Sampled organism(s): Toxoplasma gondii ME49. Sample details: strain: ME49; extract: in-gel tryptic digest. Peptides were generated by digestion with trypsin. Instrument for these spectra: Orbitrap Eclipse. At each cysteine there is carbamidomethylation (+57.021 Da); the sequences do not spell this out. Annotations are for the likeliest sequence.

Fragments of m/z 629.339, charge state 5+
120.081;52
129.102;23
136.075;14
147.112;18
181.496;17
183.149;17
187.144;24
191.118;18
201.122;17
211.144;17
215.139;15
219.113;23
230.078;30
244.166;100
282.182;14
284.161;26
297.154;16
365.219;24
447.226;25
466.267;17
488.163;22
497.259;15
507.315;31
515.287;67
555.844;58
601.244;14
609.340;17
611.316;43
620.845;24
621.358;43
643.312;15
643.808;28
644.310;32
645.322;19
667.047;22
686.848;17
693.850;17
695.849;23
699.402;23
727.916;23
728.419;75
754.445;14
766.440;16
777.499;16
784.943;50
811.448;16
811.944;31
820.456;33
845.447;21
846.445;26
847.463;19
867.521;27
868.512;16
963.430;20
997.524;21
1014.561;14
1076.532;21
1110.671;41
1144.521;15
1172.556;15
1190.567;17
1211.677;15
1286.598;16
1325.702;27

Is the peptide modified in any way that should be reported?
No modifications to list.

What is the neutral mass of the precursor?
3141.659 Da, calculated as (m/z − 1.00728) × 5.

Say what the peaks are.
| m/z | ion |
|---|---|
| 147.112 | y1 |
| 244.166 | y2 |
| 777.499 | y7 |
| 507.315 | y9^2 |
| 1110.671 | y10 |
| 555.844 | y10^2 |
| 621.358 | y11^2 |
| 699.402 | y13^2 |
| 727.916 | y14^2 |
| 784.943 | y15^2 |
| 820.456 | y16^2 |
| 230.078 | b2 |
| 488.163 | b4 |
| 601.244 | b5 |
| 963.430 | b8 |
| 1076.532 | b9 |
| 1190.567 | b11 |
| 645.322 | b12^2 |
| 695.849 | b13^2 |
| 129.102 | y1-18 |
| 811.944 | y16-17^2 |
| 1172.556 | b11-18 |
| 686.848 | b13-18^2 |
| 183.149 | LP-28 internal |
| 187.144 | TI-28 internal |
| 201.122 | LS internal |
| 211.144 | LP internal |
| 215.139 | TI internal |
| 120.081 | Imm-F |

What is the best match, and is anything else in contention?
{"NDEELSKFLGGVTIANGGVMPHVHAVLLPK": 0.99}

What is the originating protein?
Histone H2A (TGME49_261580, A0A125YFR3), residues 92 to 121.

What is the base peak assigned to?
The peak at m/z 244.166 comes from y2, that is, the last 2 residues (PK), charge 1+.

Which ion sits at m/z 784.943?
At m/z 784.943 the ion is y15^2, which denotes the last 15 residues (NGGVMPHVHAVLLPK), charge 2+.

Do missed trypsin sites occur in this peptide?
The missed-cleavage count is 1, with no cut after K7.